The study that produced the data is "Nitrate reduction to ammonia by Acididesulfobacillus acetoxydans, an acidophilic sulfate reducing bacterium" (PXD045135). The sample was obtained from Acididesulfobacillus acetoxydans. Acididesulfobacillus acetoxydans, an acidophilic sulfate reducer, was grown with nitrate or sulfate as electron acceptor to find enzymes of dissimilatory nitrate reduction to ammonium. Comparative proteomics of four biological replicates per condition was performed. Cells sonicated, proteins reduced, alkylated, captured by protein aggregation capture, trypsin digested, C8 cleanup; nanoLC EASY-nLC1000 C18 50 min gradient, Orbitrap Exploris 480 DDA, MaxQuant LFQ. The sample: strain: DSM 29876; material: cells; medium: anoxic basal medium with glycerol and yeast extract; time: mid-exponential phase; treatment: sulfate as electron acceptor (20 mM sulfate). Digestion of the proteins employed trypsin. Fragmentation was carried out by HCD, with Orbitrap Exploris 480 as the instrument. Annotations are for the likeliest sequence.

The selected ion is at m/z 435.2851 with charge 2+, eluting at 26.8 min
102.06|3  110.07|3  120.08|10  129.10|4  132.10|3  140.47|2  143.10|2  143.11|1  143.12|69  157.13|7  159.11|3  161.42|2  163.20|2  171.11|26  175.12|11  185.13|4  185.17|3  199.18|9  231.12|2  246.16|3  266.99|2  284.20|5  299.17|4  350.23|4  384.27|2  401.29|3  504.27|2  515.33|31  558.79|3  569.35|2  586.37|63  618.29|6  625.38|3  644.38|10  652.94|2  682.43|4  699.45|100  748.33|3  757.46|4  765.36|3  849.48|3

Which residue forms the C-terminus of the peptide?
Arginine (R)

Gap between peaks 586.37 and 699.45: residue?
The difference is 113.08, which corresponds to leucine or isoleucine (L/I), residue mass 113.08.

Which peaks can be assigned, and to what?
| m/z | ion |
|---|---|
| 175.12 | y1+ +R |
| 401.29 | y3+ +LL |
| 515.33 | y4+ +N |
| 586.37 | y5+ +A |
| 699.45 | y6+ +L |
| 350.23 | y6++ |
| 171.11 | b2+ +AV |
| 284.20 | b3+ +L |
| 384.27 | y3-NH3+ |
| 569.35 | y5-NH3+ |
| 682.43 | y6-NH3+ |
| 143.12 | a2+ |
| 157.13 | int. LA-CO |
| 185.13 | int. LA |
| 299.17 | int. LAN |

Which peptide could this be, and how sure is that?
AVLANLLR - firm

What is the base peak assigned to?
At m/z 699.45 the ion is y6+, which denotes the last 6 residues (LANLLR), charge 1+.

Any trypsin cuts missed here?
The peptide contains none.

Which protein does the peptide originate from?
Acetyl-coenzyme A carboxylase carboxyl transferase subunit beta (accD, A0A8S0X670), residues 284 to 291.

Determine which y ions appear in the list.
y1, y3, y4, y5 and y6.